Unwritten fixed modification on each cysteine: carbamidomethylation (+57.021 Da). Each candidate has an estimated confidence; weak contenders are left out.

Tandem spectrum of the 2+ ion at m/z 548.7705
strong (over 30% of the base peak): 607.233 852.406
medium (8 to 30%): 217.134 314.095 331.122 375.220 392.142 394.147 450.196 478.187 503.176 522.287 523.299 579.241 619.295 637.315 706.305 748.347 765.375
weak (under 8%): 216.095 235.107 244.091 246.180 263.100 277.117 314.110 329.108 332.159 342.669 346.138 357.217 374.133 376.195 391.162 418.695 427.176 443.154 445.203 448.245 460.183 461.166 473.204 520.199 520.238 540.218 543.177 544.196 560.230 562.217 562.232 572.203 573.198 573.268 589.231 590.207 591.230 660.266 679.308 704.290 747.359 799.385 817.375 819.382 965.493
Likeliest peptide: MISQDFEVK
Match confidence: confident, 99%
PTMs: none; Calculated monoisotopic mass: 1095.5270 Da; Error: -0.5 ppm; Order taken from the database: V8-K9
Peak annotations: 246.180 is y(2) | 375.220 is y(3) | 522.287 is y(4) | 637.315 is y(5) | 765.375 is y(6) | 852.406 is y(7) | 965.493 is y(8) | 332.159 is b(3) | 357.217 is y(3)-H2O | 619.295 is y(5)-H2O | 747.359 is y(6)-H2O | 748.347 is y(6)-NH3 | 217.134 is a(2) | 331.122 is SQD internal | 374.133 is DFE-H2O internal | 391.162 is QDF internal | 392.142 is DFE internal | 478.187 is SQDF internal | 520.199 is QDFE internal

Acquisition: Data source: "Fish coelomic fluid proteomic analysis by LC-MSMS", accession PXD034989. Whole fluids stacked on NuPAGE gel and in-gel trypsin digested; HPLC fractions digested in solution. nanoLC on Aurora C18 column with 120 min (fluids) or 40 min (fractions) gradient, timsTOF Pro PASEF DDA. The peptides come from proteins digested with trypsin. Instrument: timsTOF Pro.